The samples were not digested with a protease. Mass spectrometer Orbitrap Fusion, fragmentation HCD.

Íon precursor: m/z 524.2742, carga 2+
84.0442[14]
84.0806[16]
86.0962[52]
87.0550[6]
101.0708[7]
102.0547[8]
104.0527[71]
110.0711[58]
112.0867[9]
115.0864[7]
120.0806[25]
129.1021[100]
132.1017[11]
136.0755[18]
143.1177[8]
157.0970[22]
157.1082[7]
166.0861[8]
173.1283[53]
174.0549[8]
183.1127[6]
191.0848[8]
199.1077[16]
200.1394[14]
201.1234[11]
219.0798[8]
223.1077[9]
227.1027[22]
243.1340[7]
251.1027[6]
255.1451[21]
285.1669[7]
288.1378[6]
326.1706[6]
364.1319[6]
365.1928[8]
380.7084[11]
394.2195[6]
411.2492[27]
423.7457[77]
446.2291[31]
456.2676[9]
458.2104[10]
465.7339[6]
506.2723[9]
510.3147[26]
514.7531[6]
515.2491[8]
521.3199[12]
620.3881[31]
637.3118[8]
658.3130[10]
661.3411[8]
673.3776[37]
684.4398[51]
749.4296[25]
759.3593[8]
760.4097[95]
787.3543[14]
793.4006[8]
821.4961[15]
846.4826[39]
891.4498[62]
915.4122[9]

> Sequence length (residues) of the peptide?
Residues: 9.

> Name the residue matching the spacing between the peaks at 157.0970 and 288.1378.
Measured gap 131.0408 versus residue mass 131.0405: a match to methionine (M).

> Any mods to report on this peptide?
No, there is none to report.

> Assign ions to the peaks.
  255.1451 y2 +HV
  411.2492 y3 +R
  510.3147 y4 +V
  673.3776 y5 +Y
  760.4097 y6 +S
  380.7084 y6^2
  891.4498 y7 +M
  446.2291 y7^2
  157.0970 b2 +GV
  288.1378 b3 +M
  793.4006 b7
  465.7339 b8^2 +H
  394.2195 y3-17
  129.1021 a2
  191.0848 internal MS-28
  219.0798 internal MS
  223.1077 internal SY-28
  251.1027 internal SY
  506.2723 internal SYVR
  104.0527 imm. M
  110.0711 imm. H
  112.0867 imm. R-17
  136.0755 imm. Y

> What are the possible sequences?
GVMSYVRHV
Chance of being right: 0.99
Close rivals: none

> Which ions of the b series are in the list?
b2, b3, b7 and b8.

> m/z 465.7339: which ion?
The peak at m/z 465.7339 belongs to b8^2, i.e. the first 8 residues (GVMSYVRH), charge 2+.

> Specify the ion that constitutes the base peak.
You are looking at a2 at m/z 129.1021, which corresponds to the first 2 residues (GV), charge 1+, minus CO.